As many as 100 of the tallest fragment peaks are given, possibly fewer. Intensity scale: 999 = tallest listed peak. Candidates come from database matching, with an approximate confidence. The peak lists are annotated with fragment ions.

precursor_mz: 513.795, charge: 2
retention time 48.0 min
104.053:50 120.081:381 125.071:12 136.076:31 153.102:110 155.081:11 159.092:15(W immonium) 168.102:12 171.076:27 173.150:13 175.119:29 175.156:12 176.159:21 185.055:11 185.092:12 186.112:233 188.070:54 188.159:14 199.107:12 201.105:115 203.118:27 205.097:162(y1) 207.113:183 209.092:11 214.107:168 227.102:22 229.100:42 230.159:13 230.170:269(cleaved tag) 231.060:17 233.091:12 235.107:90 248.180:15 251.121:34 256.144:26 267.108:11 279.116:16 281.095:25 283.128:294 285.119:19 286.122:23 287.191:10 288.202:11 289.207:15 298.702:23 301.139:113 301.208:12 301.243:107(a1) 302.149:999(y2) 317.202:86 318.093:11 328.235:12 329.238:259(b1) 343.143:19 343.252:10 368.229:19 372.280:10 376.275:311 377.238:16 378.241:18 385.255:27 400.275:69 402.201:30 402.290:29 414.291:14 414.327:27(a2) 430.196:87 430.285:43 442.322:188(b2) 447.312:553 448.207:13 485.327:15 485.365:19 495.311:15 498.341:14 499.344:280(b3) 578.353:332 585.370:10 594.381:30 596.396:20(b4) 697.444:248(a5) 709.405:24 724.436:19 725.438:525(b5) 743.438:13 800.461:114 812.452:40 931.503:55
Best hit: [TMT6plex]-VIGPEPW, 98%
Modified residues: a TMT 6/10/11-plex tag on the N-terminus | Theoretical neutral mass: 1025.5749 Da | Share of listed intensity explained: 41% | Bond coverage: 6 of 6 | From protein: Glycine--tRNA ligase alpha subunit (glyQ, A0ABX6ND82)

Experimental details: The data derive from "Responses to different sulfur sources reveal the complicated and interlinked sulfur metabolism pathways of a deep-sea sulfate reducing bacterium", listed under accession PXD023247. The analysed material came from Oceanidesulfovibrio marinus. Experimental condition: run type: fraction series; strain: CS1; material: cells. Digestion enzyme: trypsin. Instrument = Q Exactive Plus; fragmentation = HCD.